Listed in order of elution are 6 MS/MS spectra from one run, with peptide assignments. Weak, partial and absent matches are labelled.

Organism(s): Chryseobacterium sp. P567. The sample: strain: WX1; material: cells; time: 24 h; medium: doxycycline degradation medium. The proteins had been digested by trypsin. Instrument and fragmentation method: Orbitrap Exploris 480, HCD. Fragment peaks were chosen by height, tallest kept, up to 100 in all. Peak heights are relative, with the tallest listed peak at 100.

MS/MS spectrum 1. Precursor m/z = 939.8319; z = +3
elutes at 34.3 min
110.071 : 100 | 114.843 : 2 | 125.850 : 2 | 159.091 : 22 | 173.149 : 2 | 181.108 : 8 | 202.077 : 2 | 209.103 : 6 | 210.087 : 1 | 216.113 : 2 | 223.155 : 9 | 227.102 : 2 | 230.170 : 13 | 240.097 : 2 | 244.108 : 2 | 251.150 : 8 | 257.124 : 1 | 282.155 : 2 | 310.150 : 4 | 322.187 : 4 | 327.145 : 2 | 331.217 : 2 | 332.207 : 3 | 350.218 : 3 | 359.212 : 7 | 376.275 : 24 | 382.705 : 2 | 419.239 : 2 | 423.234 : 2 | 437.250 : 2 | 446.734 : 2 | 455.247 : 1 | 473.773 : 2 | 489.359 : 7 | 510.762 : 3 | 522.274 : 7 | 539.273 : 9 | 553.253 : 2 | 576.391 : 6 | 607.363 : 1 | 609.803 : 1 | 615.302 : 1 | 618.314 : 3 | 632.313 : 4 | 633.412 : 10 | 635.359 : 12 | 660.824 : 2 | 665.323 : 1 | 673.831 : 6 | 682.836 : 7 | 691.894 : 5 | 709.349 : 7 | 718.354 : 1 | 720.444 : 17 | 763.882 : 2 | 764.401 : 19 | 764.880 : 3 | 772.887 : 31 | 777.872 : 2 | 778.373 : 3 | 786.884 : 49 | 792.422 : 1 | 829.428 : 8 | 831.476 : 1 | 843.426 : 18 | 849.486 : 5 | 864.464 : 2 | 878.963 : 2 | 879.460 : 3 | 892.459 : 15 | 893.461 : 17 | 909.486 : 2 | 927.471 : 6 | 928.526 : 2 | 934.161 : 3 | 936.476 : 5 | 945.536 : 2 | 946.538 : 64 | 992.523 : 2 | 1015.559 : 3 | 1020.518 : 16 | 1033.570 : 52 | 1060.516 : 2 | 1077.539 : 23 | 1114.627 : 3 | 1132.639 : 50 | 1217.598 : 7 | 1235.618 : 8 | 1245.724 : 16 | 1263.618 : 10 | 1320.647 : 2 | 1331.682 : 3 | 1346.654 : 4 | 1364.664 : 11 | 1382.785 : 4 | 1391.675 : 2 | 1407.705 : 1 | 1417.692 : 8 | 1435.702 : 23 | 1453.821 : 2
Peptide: unidentified

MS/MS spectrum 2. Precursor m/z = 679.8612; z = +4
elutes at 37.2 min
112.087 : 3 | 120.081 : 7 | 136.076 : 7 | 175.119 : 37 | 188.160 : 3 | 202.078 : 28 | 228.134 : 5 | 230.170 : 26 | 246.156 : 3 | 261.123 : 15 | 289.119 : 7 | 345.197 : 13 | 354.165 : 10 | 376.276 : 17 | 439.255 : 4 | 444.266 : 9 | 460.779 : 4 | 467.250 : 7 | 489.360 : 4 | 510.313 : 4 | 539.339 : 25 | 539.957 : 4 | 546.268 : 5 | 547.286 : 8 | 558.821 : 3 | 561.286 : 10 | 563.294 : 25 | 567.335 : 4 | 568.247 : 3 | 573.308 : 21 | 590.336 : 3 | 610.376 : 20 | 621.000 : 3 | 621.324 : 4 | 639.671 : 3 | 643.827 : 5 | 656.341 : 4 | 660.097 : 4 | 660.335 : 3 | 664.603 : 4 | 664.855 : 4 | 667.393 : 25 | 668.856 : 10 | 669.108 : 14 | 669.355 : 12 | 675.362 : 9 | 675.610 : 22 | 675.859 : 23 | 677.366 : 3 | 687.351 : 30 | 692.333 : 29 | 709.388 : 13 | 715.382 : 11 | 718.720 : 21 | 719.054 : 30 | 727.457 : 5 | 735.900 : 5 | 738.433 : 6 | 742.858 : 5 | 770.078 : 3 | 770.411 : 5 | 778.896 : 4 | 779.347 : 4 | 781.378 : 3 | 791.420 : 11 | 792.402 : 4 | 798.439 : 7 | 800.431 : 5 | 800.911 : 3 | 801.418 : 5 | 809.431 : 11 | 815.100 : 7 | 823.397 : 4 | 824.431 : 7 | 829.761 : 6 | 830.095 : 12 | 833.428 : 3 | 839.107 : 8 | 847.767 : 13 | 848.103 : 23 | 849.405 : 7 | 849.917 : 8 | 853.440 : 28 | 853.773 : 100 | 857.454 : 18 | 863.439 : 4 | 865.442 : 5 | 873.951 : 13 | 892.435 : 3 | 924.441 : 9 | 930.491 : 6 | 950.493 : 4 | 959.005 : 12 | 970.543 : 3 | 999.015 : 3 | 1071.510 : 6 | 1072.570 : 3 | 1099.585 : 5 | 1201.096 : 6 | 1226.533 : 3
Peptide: [+229.1629]-DVENLGLEFDTVNVK[+229.1629]PGYAR with a sodium ion in place of a proton (+21.982 Da) (unlocalised) (0.90)
Assignments: 175.119 -> y1 | 246.156 -> y2 | 563.294 -> y5 | 460.779 -> y6++ | 510.313 -> y7++ | 567.335 -> y8++ | 667.393 -> y10++ | 735.900 -> y11++ | 809.431 -> y12++ | 539.957 -> y12+++ | 873.951 -> y13++ | 930.491 -> y14++ | 959.005 -> y15++ | 639.671 -> y15+++ | 677.366 -> y16+++ | 1072.570 -> y17++ | 715.382 -> y17+++ | 791.420 -> y19+++ | 345.197 -> b1 | 444.266 -> b2 | 573.308 -> b3 | 687.351 -> b4 | 800.431 -> b5 | 857.454 -> b6 | 970.543 -> b7 | 1099.585 -> b8 | 546.268 -> y5-NH3 | 558.821 -> y8-NH3++ | 800.911 -> y12-NH3++ | 865.442 -> y13-NH3++ | 950.493 -> y15-NH3++ | 675.362 -> prec-H2O++++ | 675.610 -> prec-NH3++++ | 112.087 -> imm. R-NH3 | 120.081 -> imm. F | 136.076 -> imm. Y | 230.170 -> whole tag | 675.859 -> prec-NH3++++ isotope | 801.418 -> y12-NH3++ isotope

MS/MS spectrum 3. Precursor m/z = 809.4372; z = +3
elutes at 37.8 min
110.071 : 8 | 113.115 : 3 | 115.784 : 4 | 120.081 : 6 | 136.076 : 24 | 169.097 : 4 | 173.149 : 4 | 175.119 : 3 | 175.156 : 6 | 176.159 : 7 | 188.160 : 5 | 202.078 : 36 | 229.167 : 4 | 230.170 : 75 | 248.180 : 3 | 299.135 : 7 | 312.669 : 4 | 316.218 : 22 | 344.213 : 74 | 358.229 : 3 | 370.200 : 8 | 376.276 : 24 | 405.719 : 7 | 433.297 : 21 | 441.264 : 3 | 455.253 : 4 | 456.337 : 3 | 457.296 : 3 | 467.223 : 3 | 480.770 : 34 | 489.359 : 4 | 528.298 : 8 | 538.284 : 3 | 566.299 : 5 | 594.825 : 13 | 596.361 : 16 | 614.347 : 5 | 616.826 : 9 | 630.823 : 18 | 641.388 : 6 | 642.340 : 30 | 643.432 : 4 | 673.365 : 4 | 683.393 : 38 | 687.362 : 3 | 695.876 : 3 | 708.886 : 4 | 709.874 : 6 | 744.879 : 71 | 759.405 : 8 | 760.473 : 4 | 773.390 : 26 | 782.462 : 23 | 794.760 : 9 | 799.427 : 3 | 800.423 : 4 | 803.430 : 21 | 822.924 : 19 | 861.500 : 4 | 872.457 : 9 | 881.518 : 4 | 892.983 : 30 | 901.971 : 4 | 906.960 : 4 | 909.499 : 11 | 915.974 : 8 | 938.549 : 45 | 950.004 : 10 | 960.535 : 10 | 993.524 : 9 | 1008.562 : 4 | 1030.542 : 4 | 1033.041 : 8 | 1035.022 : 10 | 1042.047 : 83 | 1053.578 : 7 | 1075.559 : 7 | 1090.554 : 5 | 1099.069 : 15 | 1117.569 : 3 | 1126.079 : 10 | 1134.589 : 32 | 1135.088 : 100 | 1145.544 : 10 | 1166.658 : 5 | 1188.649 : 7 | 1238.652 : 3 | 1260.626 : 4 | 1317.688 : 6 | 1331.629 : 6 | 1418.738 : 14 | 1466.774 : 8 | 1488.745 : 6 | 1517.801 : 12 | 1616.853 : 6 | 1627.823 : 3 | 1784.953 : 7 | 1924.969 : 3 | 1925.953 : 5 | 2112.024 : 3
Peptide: [+229.1629]-NPSNPAVVTEIDGVVSYGK[+229.1629] plus a sodium ion in place of a proton (+21.982 Da), site not determined (0.90)
Assignments: 376.276 -> y1 | 433.297 -> y2 | 596.361 -> y3 | 683.393 -> y4 | 782.462 -> y5 | 938.549 -> y7 | 1075.559 -> y8 | 538.284 -> y8++ | 1188.649 -> y9 | 594.825 -> y9++ | 1317.688 -> y10 | 1418.738 -> y11 | 709.874 -> y11++ | 1517.801 -> y12 | 759.405 -> y12++ | 1784.953 -> y15 | 892.983 -> y15++ | 950.004 -> y16++ | 993.524 -> y17++ | 1042.047 -> y18++ | 344.213 -> b1 | 441.264 -> b2 | 528.298 -> b3 | 642.340 -> b4 | 909.499 -> b7 | 1008.562 -> b8 | 1238.652 -> b10 | 1488.745 -> b12 | 800.423 -> y13-NH3++ | 1033.041 -> y18-H2O++ | 1627.823 -> b14-NH3 | 316.218 -> a1 | 614.347 -> a4 | 803.430 -> prec-H2O+++ | 169.097 -> int PA | 299.135 -> int PSN | 467.223 -> int PSNPA | 136.076 -> imm. Y | 230.170 -> whole tag

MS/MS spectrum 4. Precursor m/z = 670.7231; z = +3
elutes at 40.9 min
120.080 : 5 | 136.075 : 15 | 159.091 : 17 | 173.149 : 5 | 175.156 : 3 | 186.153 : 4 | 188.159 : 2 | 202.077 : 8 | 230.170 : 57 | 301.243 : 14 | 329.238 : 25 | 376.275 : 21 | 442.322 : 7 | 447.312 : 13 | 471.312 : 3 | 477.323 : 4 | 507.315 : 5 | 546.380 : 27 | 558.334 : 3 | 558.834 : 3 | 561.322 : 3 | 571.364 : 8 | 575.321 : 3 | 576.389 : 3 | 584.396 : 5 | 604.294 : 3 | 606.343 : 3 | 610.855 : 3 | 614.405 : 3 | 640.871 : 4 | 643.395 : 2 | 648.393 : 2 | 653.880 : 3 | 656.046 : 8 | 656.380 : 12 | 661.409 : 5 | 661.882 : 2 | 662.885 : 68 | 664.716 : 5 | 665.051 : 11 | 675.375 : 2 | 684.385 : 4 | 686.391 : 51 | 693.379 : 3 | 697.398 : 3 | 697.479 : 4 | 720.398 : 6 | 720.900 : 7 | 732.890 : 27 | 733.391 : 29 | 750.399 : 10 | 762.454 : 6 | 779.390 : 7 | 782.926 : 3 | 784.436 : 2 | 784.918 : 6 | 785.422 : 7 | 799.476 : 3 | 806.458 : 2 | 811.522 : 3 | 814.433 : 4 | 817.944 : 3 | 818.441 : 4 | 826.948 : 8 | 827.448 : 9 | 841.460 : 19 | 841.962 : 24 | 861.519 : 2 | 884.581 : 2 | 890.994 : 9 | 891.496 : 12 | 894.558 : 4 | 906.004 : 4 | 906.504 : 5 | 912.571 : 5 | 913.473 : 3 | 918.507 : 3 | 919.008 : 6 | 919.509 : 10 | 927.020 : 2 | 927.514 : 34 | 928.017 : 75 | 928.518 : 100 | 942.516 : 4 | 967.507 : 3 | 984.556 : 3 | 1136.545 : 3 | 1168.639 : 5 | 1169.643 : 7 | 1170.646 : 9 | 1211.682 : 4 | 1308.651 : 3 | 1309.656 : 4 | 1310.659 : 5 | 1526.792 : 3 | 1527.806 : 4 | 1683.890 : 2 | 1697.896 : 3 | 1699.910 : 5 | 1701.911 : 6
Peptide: no reliable match

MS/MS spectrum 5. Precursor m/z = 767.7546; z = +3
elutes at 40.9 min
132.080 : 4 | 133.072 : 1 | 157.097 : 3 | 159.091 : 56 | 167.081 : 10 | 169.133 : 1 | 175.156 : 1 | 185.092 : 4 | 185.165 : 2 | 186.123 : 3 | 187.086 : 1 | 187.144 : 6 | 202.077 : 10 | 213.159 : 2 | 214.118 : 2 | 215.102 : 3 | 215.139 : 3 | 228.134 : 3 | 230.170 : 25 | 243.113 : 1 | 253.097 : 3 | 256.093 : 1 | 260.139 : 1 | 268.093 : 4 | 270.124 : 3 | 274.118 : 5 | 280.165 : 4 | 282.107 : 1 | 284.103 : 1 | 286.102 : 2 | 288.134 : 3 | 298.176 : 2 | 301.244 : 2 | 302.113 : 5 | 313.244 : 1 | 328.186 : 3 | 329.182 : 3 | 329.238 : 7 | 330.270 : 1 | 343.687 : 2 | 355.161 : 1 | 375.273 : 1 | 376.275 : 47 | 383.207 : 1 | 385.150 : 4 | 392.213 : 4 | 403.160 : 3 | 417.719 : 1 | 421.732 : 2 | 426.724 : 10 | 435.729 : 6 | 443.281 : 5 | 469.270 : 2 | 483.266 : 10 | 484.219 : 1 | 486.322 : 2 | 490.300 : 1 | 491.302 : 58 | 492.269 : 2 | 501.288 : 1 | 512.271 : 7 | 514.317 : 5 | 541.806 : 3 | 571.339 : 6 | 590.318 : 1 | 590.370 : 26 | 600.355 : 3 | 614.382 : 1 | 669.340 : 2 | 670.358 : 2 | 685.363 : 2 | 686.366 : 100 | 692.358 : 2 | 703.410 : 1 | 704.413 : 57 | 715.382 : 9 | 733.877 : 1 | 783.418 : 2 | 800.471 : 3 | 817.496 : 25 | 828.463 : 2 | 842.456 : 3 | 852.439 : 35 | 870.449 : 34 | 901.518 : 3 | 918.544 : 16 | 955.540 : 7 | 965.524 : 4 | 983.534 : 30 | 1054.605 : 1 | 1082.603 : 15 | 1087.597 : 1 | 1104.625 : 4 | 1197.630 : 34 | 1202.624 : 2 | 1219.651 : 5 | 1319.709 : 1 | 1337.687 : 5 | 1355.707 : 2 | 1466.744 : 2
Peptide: [+229.1629]-VNAGDP[+15.9949]ALVDWTINVDK[+229.1629] (0.25)
Assignments: 376.275 -> y1 | 491.302 -> y2 | 590.370 -> y3 | 704.413 -> y4 | 817.496 -> y5 | 918.544 -> y6 | 1104.625 -> y7 | 1219.651 -> y8 | 329.238 -> b1 | 443.281 -> b2 | 514.317 -> b3 | 571.339 -> b4 | 686.366 -> b5 | 870.449 -> b7 | 983.534 -> b8 | 1082.603 -> b9 | 1197.630 -> b10 | 800.471 -> y5-NH3 | 901.518 -> y6-NH3 | 1087.597 -> y7-NH3 | 1202.624 -> y8-NH3 | 669.340 -> b5-NH3 | 852.439 -> b7-H2O | 965.524 -> b8-H2O | 1466.744 -> b12-H2O | 301.244 -> a1 | 486.322 -> a3 | 842.456 -> a7 | 955.540 -> a8 | 1054.605 -> a9 | 157.097 -> int P[+15.9949]A-CO | 185.092 -> int P[+15.9949]A | 185.165 -> int LV-CO | 186.123 -> int NV-CO | 187.144 -> int TI-CO | 213.159 -> int LV | 214.118 -> int NV | 215.102 -> int VD | 215.139 -> int TI | 228.134 -> int IN | 260.139 -> int WT-CO | 270.124 -> int WT-H2O | 274.118 -> int DW-CO | 286.102 -> int GDP[+15.9949] | 288.134 -> int WT | 298.176 -> int P[+15.9949]AL | 302.113 -> int DW | 328.186 -> int LVD | 329.182 -> int TIN | 385.150 -> int DWT-H2O | 403.160 -> int DWT | 512.271 -> int P[+15.9949]ALVD | 159.091 -> imm. W | 230.170 -> whole tag

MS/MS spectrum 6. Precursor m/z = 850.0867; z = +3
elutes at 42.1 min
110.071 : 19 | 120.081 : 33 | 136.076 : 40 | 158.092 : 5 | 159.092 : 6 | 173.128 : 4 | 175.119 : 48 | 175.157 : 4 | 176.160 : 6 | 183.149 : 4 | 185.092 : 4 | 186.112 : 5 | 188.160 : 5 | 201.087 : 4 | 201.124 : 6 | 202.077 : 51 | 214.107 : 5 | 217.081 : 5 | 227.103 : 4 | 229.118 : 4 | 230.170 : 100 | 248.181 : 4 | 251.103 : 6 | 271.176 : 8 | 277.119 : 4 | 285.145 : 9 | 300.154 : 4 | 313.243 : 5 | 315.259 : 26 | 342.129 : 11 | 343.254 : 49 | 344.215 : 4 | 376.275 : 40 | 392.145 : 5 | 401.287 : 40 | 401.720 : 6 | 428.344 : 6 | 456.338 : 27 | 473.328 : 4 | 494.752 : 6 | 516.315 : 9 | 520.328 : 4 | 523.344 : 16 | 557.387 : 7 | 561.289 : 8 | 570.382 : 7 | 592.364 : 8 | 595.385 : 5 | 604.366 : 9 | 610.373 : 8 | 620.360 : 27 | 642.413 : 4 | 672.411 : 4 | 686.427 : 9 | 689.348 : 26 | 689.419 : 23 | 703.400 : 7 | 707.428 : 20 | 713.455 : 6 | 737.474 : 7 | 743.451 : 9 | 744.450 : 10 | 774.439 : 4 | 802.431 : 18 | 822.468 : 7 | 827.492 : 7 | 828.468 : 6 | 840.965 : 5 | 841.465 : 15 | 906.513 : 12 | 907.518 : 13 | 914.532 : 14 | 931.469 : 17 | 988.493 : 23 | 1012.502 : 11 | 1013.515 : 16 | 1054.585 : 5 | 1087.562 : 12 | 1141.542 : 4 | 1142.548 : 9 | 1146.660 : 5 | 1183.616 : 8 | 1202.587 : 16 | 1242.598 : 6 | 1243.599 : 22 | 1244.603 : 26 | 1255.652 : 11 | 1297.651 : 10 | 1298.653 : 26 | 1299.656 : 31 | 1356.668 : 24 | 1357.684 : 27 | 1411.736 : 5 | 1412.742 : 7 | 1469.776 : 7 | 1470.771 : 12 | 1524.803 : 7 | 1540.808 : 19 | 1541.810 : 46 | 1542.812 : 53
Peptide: none found